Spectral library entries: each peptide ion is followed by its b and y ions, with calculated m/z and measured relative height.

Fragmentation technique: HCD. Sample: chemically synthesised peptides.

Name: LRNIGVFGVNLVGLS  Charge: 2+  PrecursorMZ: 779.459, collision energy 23
106.05 / 1 "y1"
219.13 / 11 "y2"
276.16 / 12 "y3"
375.22 / 20 "y4"
384.24 / 7 "b3"
429.25 / 1 "b8 2+"
478.79 / 3 "b9 2+"
488.31 / 5 "y5"
497.32 / 13 "b4"
535.81 / 29 "b10 2+"
554.34 / 4 "b5"
592.35 / 97 "b11 2+"
602.35 / 13 "y6"
641.89 / 63 "b12 2+"
653.41 / 42 "b6"
670.40 / 100 "b13 2+"
701.42 / 1 "y7"
726.94 / 73 "b14 2+"
758.44 / 5 "y8"
800.48 / 17 "b7"
857.50 / 3 "b8"
905.51 / 12 "y9"
956.57 / 23 "b9"
1004.58 / 1 "y10"
1061.60 / 2 "y11"
1070.61 / 11 "b10"
1174.68 / 1 "y12"
1183.69 / 22 "b11"
1282.76 / 19 "b12"
1288.73 / 1 "y13"
1339.78 / 15 "b13"

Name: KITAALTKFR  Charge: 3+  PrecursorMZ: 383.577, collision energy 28
175.12 / 12 "y1"
225.64 / 5 "y3 2+"
242.19 / 3 "b2"
276.17 / 21 "y4 2+"
322.19 / 38 "y2"
332.71 / 15 "y5 2+"
343.23 / 2 "b3"
368.23 / 30 "y6 2+"
403.75 / 30 "y7 2+"
414.27 / 7 "b4"
450.28 / 52 "y3"
454.27 / 99 "y8 2+"
485.31 / 25 "b5"
510.81 / 49 "y9 2+"
551.33 / 100 "y4"
598.39 / 8 "b6"
664.41 / 31 "y5"
699.44 / 1 "b7"
735.45 / 34 "y6"
806.49 / 29 "y7"
907.54 / 14 "y8"

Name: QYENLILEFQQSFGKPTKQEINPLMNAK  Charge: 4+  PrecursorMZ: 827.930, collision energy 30
147.11 / 24 "y1"
218.15 / 17 "y2"
292.13 / 26 "b2"
332.19 / 40 "y3"
337.19 / 9 "y6 2+"
421.17 / 19 "b3"
463.23 / 35 "y4"
535.21 / 9 "b4"
576.32 / 6 "y5"
643.35 / 6 "y11 2+"
648.30 / 22 "b5"
673.37 / 100 "y6"
677.69 / 7 "y18 3+"
720.38 / 4 "y19 3+"
742.40 / 46 "y13 2+"
761.38 / 18 "b6"
769.40 / 30 "y20 3+"
787.41 / 65 "y7"
812.42 / 21 "y21 3+"
834.96 / 26 "y15 2+"
850.11 / 24 "y22 3+"
874.47 / 15 "b7"
887.81 / 21 "y23 3+"
900.50 / 35 "y8"
908.49 / 41 "y16 2+"
913.46 / 6 "b15 2+"
952.01 / 64 "y17 2+"
963.52 / 8 "y25 3+"
1003.51 / 13 "b8"
1006.53 / 11 "y26 3+"
1016.04 / 56 "y18 2+"
1029.54 / 28 "y9"
1080.07 / 27 "y19 2+"
1140.59 / 11 "b19 2+"
1150.58 / 6 "b9"
1153.60 / 43 "y20 2+"
1157.60 / 21 "y10"
1218.12 / 30 "y21 2+"
1261.65 / 7 "b21 2+"
1274.67 / 32 "y22 2+"
1331.21 / 7 "y23 2+"
1483.79 / 37 "y13"